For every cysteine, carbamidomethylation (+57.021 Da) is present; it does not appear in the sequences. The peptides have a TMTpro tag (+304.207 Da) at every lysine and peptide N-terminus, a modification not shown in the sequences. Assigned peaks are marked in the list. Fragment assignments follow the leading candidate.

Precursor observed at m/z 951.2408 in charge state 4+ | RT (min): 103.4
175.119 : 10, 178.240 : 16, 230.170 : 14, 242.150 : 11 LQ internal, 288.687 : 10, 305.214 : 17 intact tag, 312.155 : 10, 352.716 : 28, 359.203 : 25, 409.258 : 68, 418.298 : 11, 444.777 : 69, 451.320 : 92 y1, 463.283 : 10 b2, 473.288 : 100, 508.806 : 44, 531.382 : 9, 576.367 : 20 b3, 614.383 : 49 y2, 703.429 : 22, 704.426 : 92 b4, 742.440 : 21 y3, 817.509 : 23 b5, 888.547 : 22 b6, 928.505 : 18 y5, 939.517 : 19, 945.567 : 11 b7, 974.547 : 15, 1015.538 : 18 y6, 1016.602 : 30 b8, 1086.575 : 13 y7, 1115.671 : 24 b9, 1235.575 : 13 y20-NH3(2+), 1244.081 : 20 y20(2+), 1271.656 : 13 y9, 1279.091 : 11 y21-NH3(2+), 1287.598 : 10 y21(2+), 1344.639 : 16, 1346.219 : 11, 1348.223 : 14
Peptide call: GTLQLAGAVISPSDEDSHTFTVNAASGEQYK
Reliability: confident
Chemical formula: C153[13C]14H263N39[15N]4O57
Monoisotopic mass: 3800.9354 Da
Error: -0.3 ppm
Explained intensity: 51%
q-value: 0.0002
Protein match: Oxysterol-binding protein-related protein 11 (OSBPL11, Q9BXB4)
Position in protein: 104-134
Neutral mass: 3800.934 Da

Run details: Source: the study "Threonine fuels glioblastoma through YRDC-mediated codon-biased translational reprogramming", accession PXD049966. The sample is from Homo sapiens. Recorded for this sample: strain: GSC456; material: glioblastoma stem cells; health: glioblastoma; fraction: 04. Digest: trypsin. MS2 spectra: HCD, acquired on Orbitrap Fusion Lumos.